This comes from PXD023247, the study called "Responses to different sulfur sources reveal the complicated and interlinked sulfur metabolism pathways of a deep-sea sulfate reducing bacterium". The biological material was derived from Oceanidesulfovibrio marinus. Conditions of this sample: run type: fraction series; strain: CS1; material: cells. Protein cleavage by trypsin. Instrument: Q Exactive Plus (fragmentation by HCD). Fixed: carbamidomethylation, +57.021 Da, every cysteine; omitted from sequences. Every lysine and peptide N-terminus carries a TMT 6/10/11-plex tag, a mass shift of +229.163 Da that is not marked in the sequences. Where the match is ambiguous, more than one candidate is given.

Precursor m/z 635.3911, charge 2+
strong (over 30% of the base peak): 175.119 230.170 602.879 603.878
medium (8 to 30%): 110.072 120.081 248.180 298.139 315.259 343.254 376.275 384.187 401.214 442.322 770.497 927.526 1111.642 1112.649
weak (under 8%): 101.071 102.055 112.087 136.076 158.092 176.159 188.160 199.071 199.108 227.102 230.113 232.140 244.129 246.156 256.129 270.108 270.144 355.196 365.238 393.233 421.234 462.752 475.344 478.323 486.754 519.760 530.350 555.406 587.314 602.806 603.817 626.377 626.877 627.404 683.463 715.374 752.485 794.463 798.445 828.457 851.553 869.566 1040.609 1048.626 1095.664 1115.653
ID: LVLQSVPER, 0.99
Modifications: only the fixed ones
Elemental formula: C54[13C]4H101N14[15N]O16
Calculated monoisotopic mass: 1268.7655 Da
Mass error: +1.7 ppm
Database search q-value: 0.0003
Measured neutral mass: 1268.768 Da
Stretches of unproven order: P7-E8
Matched peaks:
mz,ion
101.071,Imm-Q
102.055,Imm-E
112.087,Imm-R-NH3
158.092,y1-NH3
175.119,y1
230.170,tag ion
315.259,a1
343.254,b1
384.187,y3-NH3
401.214,y3
442.322,b2
555.406,b3
587.314,y5
626.877,parent-NH3 2+
683.463,b4
715.374,y6
752.485,b5-H2O
770.497,b5
828.457,y7
851.553,b6-H2O
869.566,b6
927.526,y8
1095.664,b8